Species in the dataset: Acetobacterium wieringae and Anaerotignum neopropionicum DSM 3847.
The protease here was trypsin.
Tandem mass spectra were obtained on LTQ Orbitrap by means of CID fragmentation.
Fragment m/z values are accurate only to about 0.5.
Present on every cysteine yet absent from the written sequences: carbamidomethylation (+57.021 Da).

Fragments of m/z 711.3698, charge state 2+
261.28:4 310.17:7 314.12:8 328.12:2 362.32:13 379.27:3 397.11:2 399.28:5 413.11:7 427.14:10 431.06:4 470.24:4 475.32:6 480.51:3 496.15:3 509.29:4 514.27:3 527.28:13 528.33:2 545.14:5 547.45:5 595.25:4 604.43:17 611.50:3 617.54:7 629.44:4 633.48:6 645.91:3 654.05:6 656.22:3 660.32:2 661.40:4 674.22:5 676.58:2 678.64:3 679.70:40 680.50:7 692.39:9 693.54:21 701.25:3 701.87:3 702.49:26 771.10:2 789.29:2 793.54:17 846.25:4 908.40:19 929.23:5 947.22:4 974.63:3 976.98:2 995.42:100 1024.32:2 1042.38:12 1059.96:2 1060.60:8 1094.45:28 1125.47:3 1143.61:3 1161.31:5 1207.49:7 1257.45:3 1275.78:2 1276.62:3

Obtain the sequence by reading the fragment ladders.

Precursor (2+) at m/z 711.3698: neutral mass 1420.725 Da.

We read the y series from the C-terminus, starting from water plus a proton (19.018):
y2 261.28: +242.26 = maybe E + L/I, or K/Q + N; order not shown
y3 362.32: +101.04 = T
y4 475.32: +113.00 = L/I
y6 633.48: +158.16 = maybe A + S, or G + T; order not shown
y7 793.54: +160.06 = C(+57.02)
y8 908.40: +114.86 = D
y9 995.42: +87.02 = S
y10 1094.45: +99.03 = V
y11 1207.49: +113.04 = L/I
The last y ion falls 214.24 short of MH+, which corresponds to maybe D + V, or L/I + T; order not shown

b-ion series, N-terminus onward, starting at 1.007 (a proton):
b? 328.12: +327.11 = unidentified residues
b? 427.14: +99.02 = V
b? 514.27: +87.13 = S
b? 629.44: +115.17 = D
b? 789.29: +159.85 = C(+57.02)
b? 1060.60: +271.31 = maybe D + R; order not shown
b? 1275.78: +215.18 = maybe K/Q + S, or N + T; order not shown
From: last b ion; to: whole peptide (MH+ - H2O); difference: 127.94 = K/Q

Joining the ladders at b 1275.78 and y 261.28: 114.32 = N

That gives <gap 214.24>LVSDC<gap 158.16>LTN(K/Q); these steps do not settle the rest. I and L are not distinguished.

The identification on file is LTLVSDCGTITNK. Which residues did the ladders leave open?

Gap 214.24 -> LT (214.132)
Gap 158.16 -> GT (158.069)
Total: 1420.723 Da calculated, 1420.725 Da from the precursor.

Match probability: 99%
Matched peaks:
y2: 261.28
b3-H2O: 310.17
b3: 328.12
y3: 362.32
a4: 399.28
b4: 427.14
y4: 475.32
b5: 514.27
y11++: 604.43
b6: 629.44
y6: 633.48
prec-H2O++: 702.49
b7: 789.29
y7: 793.54
y8: 908.40
y9: 995.42
b10-H2O: 1042.38
b10: 1060.60
y10: 1094.45
b11-H2O: 1143.61
y11: 1207.49
b12: 1275.78